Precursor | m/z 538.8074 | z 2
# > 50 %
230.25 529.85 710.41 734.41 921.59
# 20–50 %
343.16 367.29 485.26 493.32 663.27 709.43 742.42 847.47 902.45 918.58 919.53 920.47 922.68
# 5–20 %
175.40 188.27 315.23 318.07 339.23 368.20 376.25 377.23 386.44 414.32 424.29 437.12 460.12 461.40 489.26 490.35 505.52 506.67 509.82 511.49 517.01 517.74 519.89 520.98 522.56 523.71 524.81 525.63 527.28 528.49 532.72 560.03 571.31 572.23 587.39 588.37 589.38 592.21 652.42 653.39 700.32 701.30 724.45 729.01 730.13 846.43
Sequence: (+229.16)-IAASK(+42.01)C(+57.02)R
How sure: 99%
Other possibilities: none found
PTMs: a TMT 6/10/11-plex tag on the N-terminus, acetylation on K5 and carbamidomethylation on C6
Elemental formula: C42[13C]4H82N13[15N]O13S
Theoretical neutral mass: 1075.6011 Da
Precursor error: -0.8 ppm
Share of listed intensity explained: 32%
Cleavages seen: 6 of 6
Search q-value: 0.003
Observed mass: 1075.600 Da
Identified fragments:
592.21,y4
663.27,y5
734.41,y6
343.16,b1
414.32,b2
485.26,b3
572.23,b4
742.42,b5
902.45,b6
318.07,y2-NH3
724.45,b5-H2O
315.23,a1
529.85,p-H2O^2

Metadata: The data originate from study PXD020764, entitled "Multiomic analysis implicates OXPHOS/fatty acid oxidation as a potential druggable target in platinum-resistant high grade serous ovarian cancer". The specimen is from Homo sapiens. Conditions of this sample: material: cells; health: high grade serous ovarian cancer; extract: acetyl-lysine peptide enrichment (acetylome); multiplexed conditions: cell line pairs (platinum-sensitive and resistant), carboplatin 8 h, 24 h or vehicle, plus bridge channel. Digestion protease: trypsin. The mass spectrometer used was Orbitrap Fusion, with CID as the fragmentation method. Expect fragment mass errors of up to 0.5 m/z.